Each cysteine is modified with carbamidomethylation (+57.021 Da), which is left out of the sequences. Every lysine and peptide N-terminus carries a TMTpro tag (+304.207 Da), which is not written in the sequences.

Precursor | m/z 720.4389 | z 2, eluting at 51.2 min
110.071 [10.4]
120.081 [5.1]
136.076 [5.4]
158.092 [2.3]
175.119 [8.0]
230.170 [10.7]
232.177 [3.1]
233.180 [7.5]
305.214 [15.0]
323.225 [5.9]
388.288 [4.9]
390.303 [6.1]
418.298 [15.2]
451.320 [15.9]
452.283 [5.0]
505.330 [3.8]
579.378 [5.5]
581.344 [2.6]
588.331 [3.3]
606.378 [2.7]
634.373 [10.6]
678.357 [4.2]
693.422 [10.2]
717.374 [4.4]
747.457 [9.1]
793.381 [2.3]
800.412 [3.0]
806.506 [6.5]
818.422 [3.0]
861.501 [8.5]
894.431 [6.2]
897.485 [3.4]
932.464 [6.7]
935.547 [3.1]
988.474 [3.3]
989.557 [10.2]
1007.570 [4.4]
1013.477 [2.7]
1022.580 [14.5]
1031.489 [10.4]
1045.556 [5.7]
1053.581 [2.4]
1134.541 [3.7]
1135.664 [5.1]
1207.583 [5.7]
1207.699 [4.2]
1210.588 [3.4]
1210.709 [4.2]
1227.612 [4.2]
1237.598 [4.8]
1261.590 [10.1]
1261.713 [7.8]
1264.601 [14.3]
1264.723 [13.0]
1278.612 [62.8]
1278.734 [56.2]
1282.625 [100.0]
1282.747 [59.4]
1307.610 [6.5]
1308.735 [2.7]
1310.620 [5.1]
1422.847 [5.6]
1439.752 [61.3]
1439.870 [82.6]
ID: LSELNQK
Assignment confidence: confident, 99%
Elemental formula: C51[13C]14H112N12[15N]4O19 | Calculated monoisotopic mass: 1438.8641 Da | Explained intensity: 28% | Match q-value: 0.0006
Peak annotations:
451.320	y1
579.378	y2
693.422	y3
806.506	y4
935.547	y5
1022.580	y6
418.298	b1
505.330	b2
634.373	b3
747.457	b4
861.501	b5
989.557	b6
390.303	a1
606.378	a3
1439.870	prec
305.214	tag ion

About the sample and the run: The specimen is from Rattus norvegicus. Sample conditions: material: hippocampus; time: aged (70 weeks old at start); tmt mix: ethanol gavage and water gavage rats; fraction: 10. Protease for the digest: trypsin. The peptides were measured on Q Exactive HF.